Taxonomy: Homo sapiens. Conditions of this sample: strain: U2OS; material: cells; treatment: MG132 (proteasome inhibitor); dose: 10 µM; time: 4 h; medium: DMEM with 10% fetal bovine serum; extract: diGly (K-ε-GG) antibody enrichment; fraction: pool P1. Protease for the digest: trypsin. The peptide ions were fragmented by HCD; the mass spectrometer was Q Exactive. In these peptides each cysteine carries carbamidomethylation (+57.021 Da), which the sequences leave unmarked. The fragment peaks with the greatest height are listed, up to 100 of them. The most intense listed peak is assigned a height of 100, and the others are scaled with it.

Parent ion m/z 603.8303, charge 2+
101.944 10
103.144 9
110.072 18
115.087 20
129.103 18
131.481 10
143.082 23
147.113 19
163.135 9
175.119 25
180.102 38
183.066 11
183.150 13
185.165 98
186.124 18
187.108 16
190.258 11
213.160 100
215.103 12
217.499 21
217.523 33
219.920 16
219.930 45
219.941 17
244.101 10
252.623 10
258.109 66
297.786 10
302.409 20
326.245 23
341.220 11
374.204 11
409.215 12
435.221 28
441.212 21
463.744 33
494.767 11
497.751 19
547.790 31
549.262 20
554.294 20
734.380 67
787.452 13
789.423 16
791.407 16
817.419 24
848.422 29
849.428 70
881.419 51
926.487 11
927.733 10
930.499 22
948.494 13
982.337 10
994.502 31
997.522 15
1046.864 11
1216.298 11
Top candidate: VLLM[Oxidation]GK[GG]SGSGK
Probability correct: 99%
Modifications: oxidation on M4 and a diglycine remnant of ubiquitin on K6
Intensity explained: 42%
Backbone bonds with an ion: 6 of 10
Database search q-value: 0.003
Order not fixed by the main ion series: G5-K6, S7-G10
Peak identities:
  213.160 b2
  185.165 a2
  734.380 y7
  881.419 y8
  994.502 y9
  435.221 y5
  817.419 y8-CH4SO
  326.245 b3
  930.499 y9-CH4SO
  441.212 y8^2+
  554.294 y10^2+
  497.751 y9^2+
  147.113 y1
  129.103 y1-H2O
  186.124 y2-H2O
  187.108 y2-NH3
  409.215 y8-CH4SO^2+